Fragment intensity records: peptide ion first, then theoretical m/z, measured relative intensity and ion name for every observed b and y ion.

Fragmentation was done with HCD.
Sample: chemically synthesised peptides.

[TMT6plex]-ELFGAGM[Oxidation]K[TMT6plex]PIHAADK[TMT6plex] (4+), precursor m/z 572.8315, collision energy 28
```
317.1921 : 3 y4²⁺
376.2757 : 20 y1
385.7216 : 34 y5²⁺
446.6150 : 4 y8³⁺
472.2969 : 6 b2
490.7899 : 14 y7²⁺
491.3027 : 33 y2
514.6340 : 4 y10³⁺
538.3130 : 5 y11³⁺
552.6497 : 100 b11³⁺
562.3398 : 66 y3
576.3287 : 60 b12³⁺
600.0077 : 29 b13³⁺
619.3653 : 3 b3
633.3769 : 66 y4
638.3500 : 10 b14³⁺
644.0377 : 3 y14³⁺
654.8729 : 30 b8²⁺
669.4189 : 5 y8²⁺
676.3867 : 10 b4
747.4238 : 5 b5
759.9413 : 38 b10²⁺
770.4358 : 11 y5
771.4473 : 4 y10²⁺
804.4453 : 3 b6
828.4708 : 5 b11²⁺
980.5726 : 3 y7
```

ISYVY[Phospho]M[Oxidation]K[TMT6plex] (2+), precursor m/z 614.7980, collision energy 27
```
201.1234 : 4 b2
364.1867 : 8 b3
376.2757 : 100 y1
433.2083 : 16 y4²⁺
463.2551 : 3 b4
514.7399 : 32 y5²⁺
523.3112 : 10 y2
558.2559 : 12 y6²⁺
766.3408 : 26 y3
865.4092 : 8 y4
1028.4725 : 2 y5
```

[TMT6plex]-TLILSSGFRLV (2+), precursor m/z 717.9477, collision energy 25
```
231.1703 : 8 y2
331.2179 : 41 b1
444.3019 : 42 b2
557.3860 : 59 b3
602.8662 : 100 b9²⁺
659.4082 : 92 b10²⁺
670.4701 : 63 b4
678.3933 : 32 y6
757.5021 : 33 b5
765.4254 : 56 y7
844.5341 : 23 b6
878.5094 : 66 y8
991.5935 : 45 y9
1048.6240 : 17 b8
1104.6776 : 49 y10
```

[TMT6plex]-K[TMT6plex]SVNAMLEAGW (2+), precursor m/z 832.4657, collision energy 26
```
205.0972 : 8 y1
262.1186 : 9 y2
333.1557 : 6 y3
462.1983 : 4 y4
479.8079 : 11 b5²⁺
545.3282 : 30 b6²⁺
575.2824 : 2 y5
587.4281 : 4 b1
601.8702 : 40 b7²⁺
666.3915 : 100 b8²⁺
701.9100 : 88 b9²⁺
730.4208 : 60 b10²⁺
773.5286 : 2 b3
887.5715 : 3 b4
958.6086 : 4 b5
1089.6490 : 5 b6
1202.7332 : 4 b7
1331.7758 : 3 b8
1459.8344 : 1 b10
```

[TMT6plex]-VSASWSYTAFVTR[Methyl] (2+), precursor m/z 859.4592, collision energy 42
```
189.1346 : 100 y1
290.1823 : 10 y2
329.2386 : 58 b1
389.2507 : 5 y3
416.2707 : 46 b2
487.3078 : 38 b3
536.3191 : 7 y4
574.3398 : 49 b4
607.3562 : 9 y5
708.4039 : 7 y6
760.4191 : 23 b5
847.4511 : 36 b6
871.4672 : 4 y7
958.4993 : 11 y8
1010.5145 : 7 b7
1111.5621 : 11 b8
1144.5786 : 5 y9
1182.5992 : 7 b9
1231.6106 : 7 y10
1389.6797 : 6 y12
```

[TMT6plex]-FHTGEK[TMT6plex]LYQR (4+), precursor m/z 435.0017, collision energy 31
```
175.1190 : 21 y1
257.6524 : 34 b2²⁺
303.1775 : 8 y2
308.1762 : 13 b3²⁺
336.6870 : 4 b4²⁺
374.8871 : 1 y7³⁺
377.2386 : 46 b1
386.8939 : 11 b6³⁺
401.2083 : 6 b5²⁺
424.5886 : 8 b7³⁺
454.2560 : 3 y9³⁺
466.2408 : 21 y3
468.7950 : 29 y5²⁺
478.9430 : 2 b8³⁺
514.2975 : 34 b2
521.6292 : 15 b9³⁺
533.3163 : 25 y6²⁺
561.8271 : 100 y7²⁺
579.3250 : 16 y4
579.8372 : 3 b6²⁺
612.3509 : 62 y8²⁺
636.3793 : 3 b7²⁺
672.3667 : 2 b4
680.8804 : 1 y9²⁺
```

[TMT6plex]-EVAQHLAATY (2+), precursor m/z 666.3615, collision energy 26
```
182.0812 : 2 y1
283.1288 : 6 y2
359.2128 : 1 b1
397.7216 : 84 b5²⁺
425.2031 : 1 y4
437.7245 : 8 y8²⁺
454.2636 : 71 b6²⁺
458.2812 : 2 b2
489.7821 : 100 b7²⁺
525.3007 : 73 b8²⁺
529.3184 : 4 b3
538.2871 : 2 y5
575.8245 : 23 b9²⁺
657.3769 : 42 b4
675.3461 : 2 y6
794.4358 : 12 b5
907.5199 : 5 b6
978.5570 : 2 b7
```

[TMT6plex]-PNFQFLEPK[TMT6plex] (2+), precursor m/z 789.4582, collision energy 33
```
376.2757 : 7 y1
441.2659 : 11 b2
473.3285 : 100 y2
588.3343 : 9 b3
602.3711 : 10 y3
715.4551 : 7 y4
716.3929 : 12 b4
862.5236 : 7 y5
863.4613 : 8 b5
976.5453 : 8 b6
990.5822 : 3 y6
1105.5880 : 21 b7
1137.6505 : 2 y7
```

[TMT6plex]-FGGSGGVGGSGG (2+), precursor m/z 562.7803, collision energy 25
```
133.0608 : 14 y2
220.0928 : 22 y3
277.1143 : 11 y4
334.1357 : 28 y5
433.2041 : 9 y6
635.3350 : 12 b5
692.3565 : 46 b6
791.4249 : 100 b7
848.4464 : 39 b8
905.4678 : 41 b9
992.4999 : 11 b10
```

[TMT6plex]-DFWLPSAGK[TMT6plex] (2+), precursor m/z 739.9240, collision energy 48
```
345.1971 : 100 b1
376.2757 : 11 y1
433.2972 : 12 y2
492.2656 : 62 b2
504.3343 : 9 y3
591.3663 : 9 y4
678.3448 : 19 b3
688.4191 : 23 y5
791.4290 : 4 b4
801.5032 : 2 y6
```

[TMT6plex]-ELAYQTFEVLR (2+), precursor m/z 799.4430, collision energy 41
```
175.1190 : 85 y1
288.2030 : 12 y2
359.2128 : 100 b1
387.2714 : 32 y3
472.2969 : 54 b2
516.3140 : 6 y4
543.3340 : 94 b3
663.3824 : 9 y5
706.3973 : 51 b4
764.4301 : 10 y6
834.4559 : 36 b5
892.4887 : 11 y7
935.5035 : 26 b6
1055.5520 : 16 y8
1082.5720 : 8 b7
1126.5891 : 18 y9
1211.6146 : 13 b8
1239.6732 : 19 y10
1310.6830 : 2 b9
```

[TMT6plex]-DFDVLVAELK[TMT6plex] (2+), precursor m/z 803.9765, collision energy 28
```
345.1971 : 20 b1
376.2757 : 37 y1
489.3598 : 40 y2
492.2656 : 10 b2
607.2925 : 100 b3
618.4024 : 20 y3
689.4395 : 53 y4
706.3609 : 30 b4
788.5079 : 33 y5
819.4450 : 37 b5
901.5920 : 30 y6
918.5134 : 47 b6
989.5505 : 20 b7
1000.6604 : 53 y7
1115.6874 : 7 y8
1118.5931 : 23 b8
1231.6771 : 10 b9
1262.7557 : 13 y9
```

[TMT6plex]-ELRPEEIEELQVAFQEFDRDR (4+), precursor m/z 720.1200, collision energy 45
```
175.1190 : 64 y1
223.6271 : 38 y3²⁺
290.1459 : 21 y2
314.7026 : 7 b3²⁺
354.6748 : 7 y5²⁺
359.2128 : 26 b1
363.2290 : 2 b4²⁺
419.1961 : 2 y6²⁺
427.7503 : 11 b5²⁺
446.2470 : 6 y3
472.2969 : 13 b2
483.2254 : 3 y7²⁺
492.2716 : 27 b6²⁺
548.8137 : 15 b7²⁺
556.7596 : 3 y8²⁺
592.2782 : 4 y9²⁺
613.3349 : 53 b8²⁺
628.3979 : 5 b3
641.8124 : 3 y10²⁺
677.8562 : 100 b9²⁺
705.8417 : 2 y11²⁺
734.3983 : 27 b10²⁺
762.3837 : 2 y12²⁺
798.4276 : 24 b11²⁺
826.9050 : 1 y13²⁺
840.4224 : 2 y20³⁺
847.9617 : 3 b12²⁺
854.4933 : 2 b5
891.4263 : 1 y14²⁺
965.4435 : 1 y7
983.5359 : 5 b6
1012.4896 : 1 y16²⁺
1125.5374 : 4 y18²⁺
1183.5491 : 1 y9
1225.6626 : 6 b8
1354.7052 : 11 b9
1467.7892 : 4 b10
1595.8478 : 1 b11
```

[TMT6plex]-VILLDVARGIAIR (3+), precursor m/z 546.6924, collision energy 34
```
175.1190 : 26 y1
288.2030 : 1 y2
329.2386 : 12 b1
343.2270 : 1 y6²⁺
359.2401 : 4 y3
378.7456 : 2 y7²⁺
428.2798 : 100 y8²⁺
442.3227 : 15 b2
472.3242 : 2 y4
485.7932 : 2 y9²⁺
529.3456 : 16 y5
542.3353 : 2 y10²⁺
555.4067 : 20 b3
583.8766 : 3 b9²⁺
598.8773 : 5 y11²⁺
640.4186 : 9 b10²⁺
655.4194 : 15 y12²⁺
675.9371 : 32 b11²⁺
732.4792 : 15 b12²⁺
783.5178 : 54 b5
855.5523 : 1 y8
882.5862 : 3 b6
1350.8671 : 1 b11
```